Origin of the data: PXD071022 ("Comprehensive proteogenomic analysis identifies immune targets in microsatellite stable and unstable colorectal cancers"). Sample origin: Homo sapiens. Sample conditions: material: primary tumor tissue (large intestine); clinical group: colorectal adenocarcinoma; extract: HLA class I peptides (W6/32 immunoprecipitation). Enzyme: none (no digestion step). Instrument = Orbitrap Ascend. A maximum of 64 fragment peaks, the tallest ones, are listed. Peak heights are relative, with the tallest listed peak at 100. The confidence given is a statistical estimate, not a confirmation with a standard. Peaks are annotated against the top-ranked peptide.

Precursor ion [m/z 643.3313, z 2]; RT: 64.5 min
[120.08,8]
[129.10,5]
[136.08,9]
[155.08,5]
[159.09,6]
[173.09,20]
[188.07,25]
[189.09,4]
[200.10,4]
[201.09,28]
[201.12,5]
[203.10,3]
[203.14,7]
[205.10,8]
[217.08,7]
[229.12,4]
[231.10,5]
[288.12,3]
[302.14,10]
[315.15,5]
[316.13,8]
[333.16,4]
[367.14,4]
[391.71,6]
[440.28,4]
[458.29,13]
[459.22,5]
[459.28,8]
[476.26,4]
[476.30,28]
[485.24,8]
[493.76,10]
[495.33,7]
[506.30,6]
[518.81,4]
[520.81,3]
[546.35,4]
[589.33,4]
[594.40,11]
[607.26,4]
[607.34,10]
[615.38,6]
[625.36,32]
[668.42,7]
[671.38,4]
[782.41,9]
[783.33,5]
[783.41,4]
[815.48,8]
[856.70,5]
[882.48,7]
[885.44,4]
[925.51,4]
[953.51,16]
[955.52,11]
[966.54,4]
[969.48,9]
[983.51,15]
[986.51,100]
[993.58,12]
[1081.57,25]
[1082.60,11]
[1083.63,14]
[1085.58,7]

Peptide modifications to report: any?
Negative.

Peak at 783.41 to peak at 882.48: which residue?
A residue mass of 99.07, that of valine (V), matches the observed gap of 99.07.

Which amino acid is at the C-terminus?
Tryptophan (W).

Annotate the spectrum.
y1 at 205.10 | y2 at 333.16 | y8 at 986.51 | y8^2 at 493.76 | y9 at 1085.58 | b2 at 201.09 | b7 at 783.41 | b8 at 882.48 | b9 at 953.51 | b10 at 1081.57 | y2-H2O at 315.15 | y2-NH3 at 316.13 | y8-NH3 at 969.48 | y8-NH3^2 at 485.24 | a2 at 173.09 | a9 at 925.51 | int. AQ at 200.10 | int. TV at 201.12 | int. EV at 229.12 | immonium W at 159.09

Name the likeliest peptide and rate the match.
AEVPERTVAQW - firm

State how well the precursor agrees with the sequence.
That is an error of +1.4 ppm, since the calculated m/z is 643.3304.

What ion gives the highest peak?
Assignment for m/z 986.51: y8, i.e. the last 8 residues (PERTVAQW), charge 1+.

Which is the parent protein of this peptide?
Protein PEAK3 (PEAK3, Q6ZS72), residues 255 to 265.

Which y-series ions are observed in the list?
y1, y2, y8 and y9.